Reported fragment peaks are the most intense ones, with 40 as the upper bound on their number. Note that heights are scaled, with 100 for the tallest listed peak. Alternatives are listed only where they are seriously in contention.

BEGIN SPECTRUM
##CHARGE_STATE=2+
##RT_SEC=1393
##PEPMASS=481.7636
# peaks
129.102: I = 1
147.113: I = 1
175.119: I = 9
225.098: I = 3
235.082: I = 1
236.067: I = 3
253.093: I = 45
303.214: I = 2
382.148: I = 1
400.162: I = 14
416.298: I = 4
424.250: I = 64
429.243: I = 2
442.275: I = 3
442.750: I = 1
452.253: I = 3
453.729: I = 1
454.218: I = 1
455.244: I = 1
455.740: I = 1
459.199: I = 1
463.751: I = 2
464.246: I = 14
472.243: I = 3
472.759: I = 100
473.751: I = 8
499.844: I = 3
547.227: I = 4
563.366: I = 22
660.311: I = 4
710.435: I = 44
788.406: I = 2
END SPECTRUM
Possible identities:
1. DHFFIKR (99%)
Formula: C46H67N13O10 | Monoisotopic mass: 961.5134 Da | Error: -0.8 ppm | Explained intensity: 87% | Observed mass: 961.513 Da | Order not shown by the fragments: none
Labelled peaks:
y1 175.119
a2 225.098
b2-H2O 235.082
b2 253.093
y2 303.214
b3-H2O 382.148
b3 400.162
y3 416.298
y6(2+) 424.250
parent-H2O(2+) 472.759
b4 547.227
y4 563.366
b5 660.311
y5 710.435
b6 788.406

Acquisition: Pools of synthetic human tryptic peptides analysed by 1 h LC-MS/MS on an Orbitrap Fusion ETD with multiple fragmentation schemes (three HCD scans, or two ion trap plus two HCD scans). Experimental condition: run type: standard. Note that fragmentation was by HCD. Material: synthetic peptides.